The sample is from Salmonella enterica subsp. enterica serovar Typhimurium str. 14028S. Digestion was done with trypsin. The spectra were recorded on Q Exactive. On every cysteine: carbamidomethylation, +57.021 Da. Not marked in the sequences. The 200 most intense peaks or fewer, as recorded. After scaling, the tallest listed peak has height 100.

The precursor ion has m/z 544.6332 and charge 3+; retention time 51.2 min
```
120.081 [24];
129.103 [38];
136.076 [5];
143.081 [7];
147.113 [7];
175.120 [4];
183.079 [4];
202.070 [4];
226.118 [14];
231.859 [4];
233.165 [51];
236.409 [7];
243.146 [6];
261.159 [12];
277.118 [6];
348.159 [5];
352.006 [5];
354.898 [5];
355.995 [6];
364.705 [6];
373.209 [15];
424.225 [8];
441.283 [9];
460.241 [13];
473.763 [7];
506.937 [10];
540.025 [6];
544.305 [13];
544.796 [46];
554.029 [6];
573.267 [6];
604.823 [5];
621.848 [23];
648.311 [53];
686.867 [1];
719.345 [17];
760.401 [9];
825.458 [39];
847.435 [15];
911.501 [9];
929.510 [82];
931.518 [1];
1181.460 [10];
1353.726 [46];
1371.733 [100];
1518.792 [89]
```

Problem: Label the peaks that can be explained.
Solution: 147.11 (y1); 373.21 (y3); 460.24 (y4); 929.51 (y8); 621.85 (y11^2); 1371.73 (y12); 1518.79 (y13); 506.94 (y13^3); 261.16 (b2); 129.10 (y1-H2O); 911.50 (y8-H2O); 1353.73 (y12-H2O); 233.17 (a2); 243.15 (NK internal); 277.12 (FE internal); 120.08 (Imm-F)

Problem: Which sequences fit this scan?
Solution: IFEANKPMLKSPEK (confident)